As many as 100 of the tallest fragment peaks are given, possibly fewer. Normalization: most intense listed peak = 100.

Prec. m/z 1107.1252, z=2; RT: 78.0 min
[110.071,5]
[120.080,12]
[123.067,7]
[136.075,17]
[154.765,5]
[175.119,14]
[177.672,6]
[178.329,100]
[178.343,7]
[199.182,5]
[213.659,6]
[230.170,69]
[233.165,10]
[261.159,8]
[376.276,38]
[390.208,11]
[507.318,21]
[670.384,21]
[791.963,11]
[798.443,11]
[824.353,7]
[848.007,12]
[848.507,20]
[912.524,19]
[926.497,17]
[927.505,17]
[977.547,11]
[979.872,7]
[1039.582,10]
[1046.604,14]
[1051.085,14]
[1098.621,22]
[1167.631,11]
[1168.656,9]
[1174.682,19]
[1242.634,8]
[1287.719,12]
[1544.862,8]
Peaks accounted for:
y1 +K(+229.16)	376.276
y2 +M	507.318
y3 +Y	670.384
y4 +Q	798.443
y5 +Q	926.497
y6 +I	1039.582
y7 +Q	1167.631
y10++ +LGK(+229.16)	848.007
y11++ +E	912.524
b2 +LF	261.159
b3 +E	390.208
b7	1046.604
b8 +Q	1174.682
a2	233.165
prec-NH3++	1098.621
immonium F	120.080
immonium Y	136.075
whole tag	230.170
y10++ iso1	848.507
y5 iso1	927.505
Match: LFEELGK(+229.16)QIQQYMK(+229.16) [99%]
Elemental formula: C96[13C]8H167N21[15N]2O27S | Monoisotopic mass: 2212.2332 Da | Explained intensity: 61% | Source protein: Heat shock 70 kDa protein 4 (HSPA4, P34932) | Protein positions: 698-711

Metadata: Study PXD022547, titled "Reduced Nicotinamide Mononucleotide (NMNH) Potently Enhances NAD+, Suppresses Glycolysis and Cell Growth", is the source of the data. Biological source: Homo sapiens. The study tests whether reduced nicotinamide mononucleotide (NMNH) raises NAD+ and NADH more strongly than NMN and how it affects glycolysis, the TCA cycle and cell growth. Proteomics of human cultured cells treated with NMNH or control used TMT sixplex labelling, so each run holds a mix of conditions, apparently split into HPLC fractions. Experimental condition: material: cultured cells. The digestion used trypsin. Spectra were recorded on Orbitrap Fusion Lumos using HCD fragmentation.